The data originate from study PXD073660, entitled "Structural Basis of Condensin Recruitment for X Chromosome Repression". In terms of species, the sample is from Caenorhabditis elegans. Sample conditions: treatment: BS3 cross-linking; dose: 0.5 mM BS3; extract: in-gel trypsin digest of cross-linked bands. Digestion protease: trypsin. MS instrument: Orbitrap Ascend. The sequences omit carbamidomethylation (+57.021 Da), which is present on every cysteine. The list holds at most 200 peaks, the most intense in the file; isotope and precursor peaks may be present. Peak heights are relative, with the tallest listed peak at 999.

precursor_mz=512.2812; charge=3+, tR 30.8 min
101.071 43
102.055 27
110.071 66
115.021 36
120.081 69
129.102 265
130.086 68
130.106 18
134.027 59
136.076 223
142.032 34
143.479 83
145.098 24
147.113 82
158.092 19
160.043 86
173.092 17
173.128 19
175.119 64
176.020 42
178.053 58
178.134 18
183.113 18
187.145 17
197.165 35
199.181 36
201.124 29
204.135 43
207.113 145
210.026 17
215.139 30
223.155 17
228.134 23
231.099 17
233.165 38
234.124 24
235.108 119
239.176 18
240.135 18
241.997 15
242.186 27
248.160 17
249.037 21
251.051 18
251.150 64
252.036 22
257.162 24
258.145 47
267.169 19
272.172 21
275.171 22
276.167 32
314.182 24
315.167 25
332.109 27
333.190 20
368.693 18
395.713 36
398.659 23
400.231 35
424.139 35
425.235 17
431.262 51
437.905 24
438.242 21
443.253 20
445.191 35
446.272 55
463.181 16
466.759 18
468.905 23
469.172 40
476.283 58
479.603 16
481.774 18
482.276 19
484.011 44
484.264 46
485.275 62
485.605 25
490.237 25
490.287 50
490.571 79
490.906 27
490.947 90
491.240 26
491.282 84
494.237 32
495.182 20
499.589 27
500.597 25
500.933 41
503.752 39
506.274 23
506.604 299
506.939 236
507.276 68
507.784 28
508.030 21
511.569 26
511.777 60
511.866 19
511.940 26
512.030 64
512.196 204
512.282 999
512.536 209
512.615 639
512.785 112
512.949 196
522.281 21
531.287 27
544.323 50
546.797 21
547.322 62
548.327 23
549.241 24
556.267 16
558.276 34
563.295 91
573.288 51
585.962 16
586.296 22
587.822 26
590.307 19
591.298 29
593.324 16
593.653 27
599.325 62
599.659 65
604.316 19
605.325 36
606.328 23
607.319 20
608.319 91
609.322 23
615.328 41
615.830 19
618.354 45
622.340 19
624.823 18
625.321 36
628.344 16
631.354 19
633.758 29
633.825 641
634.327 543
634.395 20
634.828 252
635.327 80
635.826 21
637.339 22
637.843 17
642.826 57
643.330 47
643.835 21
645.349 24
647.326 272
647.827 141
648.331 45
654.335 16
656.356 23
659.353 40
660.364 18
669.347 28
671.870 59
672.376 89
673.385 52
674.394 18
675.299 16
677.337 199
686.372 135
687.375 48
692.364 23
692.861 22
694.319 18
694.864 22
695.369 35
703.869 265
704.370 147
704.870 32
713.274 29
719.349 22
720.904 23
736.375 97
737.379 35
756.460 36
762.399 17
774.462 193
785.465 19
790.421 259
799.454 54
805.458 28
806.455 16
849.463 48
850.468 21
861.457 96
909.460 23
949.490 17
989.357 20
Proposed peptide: KLSDELLQSM[Oxidation]RAK, confident
Molecular formula: C64H115N19O22S
Error: +2.1 ppm
Matched intensity: 42%
Bond coverage: 7 of 12
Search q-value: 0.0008
Protein: Chromosome condensation protein dpy-27 (dpy-27, P48996)
Location: 493-505
Species: Caenorhabditis elegans
Measured neutral mass: 1533.822 Da
Residues the ladder does not order: S3-E5, S9-A12
Fragment assignments:
y1 +K	147.113
y5	608.319
y6 +Q	736.375
y6^2	368.693
y7 +L	849.463
y7^2	425.235
y8^2 +L	481.774
y11^2 +SDE	647.326
y12^2 +L	703.869
b2 +KL	242.186
b5 +SDE	573.288
b6 +L	686.372
b7 +L	799.454
b7^2	400.231
b12^2	694.864
y1-H2O	129.102
y1-NH3	130.086
y2-NH3	201.124
y5-CH4SO	544.323
y5-H2O	590.307
y5-NH3	591.298
y6-CH4SO	672.376
y6-NH3	719.349
y7-CH4SO	785.465
y11-CH4SO^2	615.328
y12-CH4SO^2	671.870
b5-NH3	556.267
b6-NH3	669.347
parent-CH4SO^3	490.947
parent-H2O^3	506.274
parent-NH3^3	506.604
parent^3	512.282
int(SDE)	332.109
int(LSDE)	445.191
imm Q	101.071
imm E	102.055
y1-H2O M+1	130.106
y8^2 M+1	482.276
parent-CH4SO^3 M+1	491.282
parent-NH3^3 M+1	506.939
parent-NH3^3 M+2	507.276
parent^3 M+1	512.615
parent^3 M+2	512.949
y5 M+1	609.322
y11-CH4SO^2 M+1	615.830
y11^2 M+1	647.827
y11^2 M+2	648.331
y6-CH4SO M+1	673.385
y6-CH4SO M+2	674.394
b6 M+1	687.375
b12^2 M+1	695.369
y12^2 M+1	704.370
y12^2 M+2	704.870
y6 M+1	737.379
y7 M+1	850.468